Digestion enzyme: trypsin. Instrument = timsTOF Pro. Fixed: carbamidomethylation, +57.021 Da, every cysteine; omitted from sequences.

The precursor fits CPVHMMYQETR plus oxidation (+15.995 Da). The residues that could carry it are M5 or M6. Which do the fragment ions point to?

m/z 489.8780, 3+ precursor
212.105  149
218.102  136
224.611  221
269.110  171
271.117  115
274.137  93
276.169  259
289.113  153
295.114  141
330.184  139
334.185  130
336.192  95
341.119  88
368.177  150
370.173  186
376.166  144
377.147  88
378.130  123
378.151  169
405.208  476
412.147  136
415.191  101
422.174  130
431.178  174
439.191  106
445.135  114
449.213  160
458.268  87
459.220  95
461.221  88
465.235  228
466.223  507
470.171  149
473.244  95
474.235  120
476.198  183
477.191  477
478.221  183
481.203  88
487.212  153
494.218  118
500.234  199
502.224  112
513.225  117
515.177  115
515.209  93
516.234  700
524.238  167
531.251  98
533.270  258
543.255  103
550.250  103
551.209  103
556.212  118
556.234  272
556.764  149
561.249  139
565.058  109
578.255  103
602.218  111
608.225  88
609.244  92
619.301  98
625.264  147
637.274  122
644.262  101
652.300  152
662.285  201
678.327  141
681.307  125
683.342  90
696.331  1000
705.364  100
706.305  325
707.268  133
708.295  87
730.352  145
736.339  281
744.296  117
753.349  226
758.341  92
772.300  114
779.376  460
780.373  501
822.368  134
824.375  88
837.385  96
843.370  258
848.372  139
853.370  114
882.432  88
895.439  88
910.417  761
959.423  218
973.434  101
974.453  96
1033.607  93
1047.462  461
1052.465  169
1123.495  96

site: M6 | peptide: CPVHMM[+15.9949]YQETR. The observation of b5 at 625.264 and y6 at 843.370 is consistent with M6 and inconsistent with M5.

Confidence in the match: 0.99
Annotated peaks:
276.17 y2
368.18 int VHM
405.21 y3
466.22 a4
476.20 b4-H2O
494.22 b4
515.21 int VHMM[+15.9949]
516.23 y4-NH3
524.24 y8-CH4SO++
533.27 y4
556.23 y8++
625.26 b5
678.33 y5-H2O
696.33 y5
708.30 b6-CH4SO
772.30 b6
779.38 y6-CH4SO
843.37 y6
910.42 y7-CH4SO